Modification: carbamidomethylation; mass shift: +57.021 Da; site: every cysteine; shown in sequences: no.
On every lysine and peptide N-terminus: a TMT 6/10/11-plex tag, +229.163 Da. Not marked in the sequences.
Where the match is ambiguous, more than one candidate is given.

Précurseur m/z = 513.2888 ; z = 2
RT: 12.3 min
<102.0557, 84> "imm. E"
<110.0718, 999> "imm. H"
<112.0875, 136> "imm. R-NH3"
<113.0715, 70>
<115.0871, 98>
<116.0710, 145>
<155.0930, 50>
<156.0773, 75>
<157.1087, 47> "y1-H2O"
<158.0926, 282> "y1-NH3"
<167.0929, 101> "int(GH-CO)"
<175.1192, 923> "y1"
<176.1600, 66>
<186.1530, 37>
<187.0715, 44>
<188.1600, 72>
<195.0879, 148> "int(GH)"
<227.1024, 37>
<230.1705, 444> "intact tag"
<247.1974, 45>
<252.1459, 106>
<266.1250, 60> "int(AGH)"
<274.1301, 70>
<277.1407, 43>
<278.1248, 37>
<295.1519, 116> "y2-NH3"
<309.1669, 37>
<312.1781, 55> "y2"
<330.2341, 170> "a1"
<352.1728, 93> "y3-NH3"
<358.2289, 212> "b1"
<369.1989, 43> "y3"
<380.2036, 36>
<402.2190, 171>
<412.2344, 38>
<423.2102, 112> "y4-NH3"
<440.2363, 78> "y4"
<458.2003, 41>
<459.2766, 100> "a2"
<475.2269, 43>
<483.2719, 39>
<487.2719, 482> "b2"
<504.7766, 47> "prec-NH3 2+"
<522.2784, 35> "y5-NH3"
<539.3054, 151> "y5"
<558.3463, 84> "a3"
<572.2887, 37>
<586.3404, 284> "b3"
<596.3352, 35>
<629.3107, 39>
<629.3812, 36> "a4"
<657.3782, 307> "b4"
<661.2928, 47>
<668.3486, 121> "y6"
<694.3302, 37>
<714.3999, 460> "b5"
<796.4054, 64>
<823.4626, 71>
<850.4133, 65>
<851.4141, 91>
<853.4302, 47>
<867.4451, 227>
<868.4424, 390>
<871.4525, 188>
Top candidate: QEVAGHR - 0.99
Modified residues: only the fixed ones
Chemical formula: C40[13C]4H73N14[15N]O13
Calculated mass: 1024.5617 Da
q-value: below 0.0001
Protein: Transforming, acidic coiled-coil containing protein 2 (Tacc2, E9Q8T1)
Residues: 589-595
Organism: Mus musculus

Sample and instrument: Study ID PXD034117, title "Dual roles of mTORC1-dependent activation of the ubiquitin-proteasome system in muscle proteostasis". Sample source (organism): Mus musculus. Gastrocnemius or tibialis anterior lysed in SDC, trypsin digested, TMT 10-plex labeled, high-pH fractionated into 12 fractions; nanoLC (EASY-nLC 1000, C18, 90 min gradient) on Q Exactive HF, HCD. Experimental condition: material: skeletal muscle. The peptides result from digestion with trypsin. Recorded on Q Exactive HF.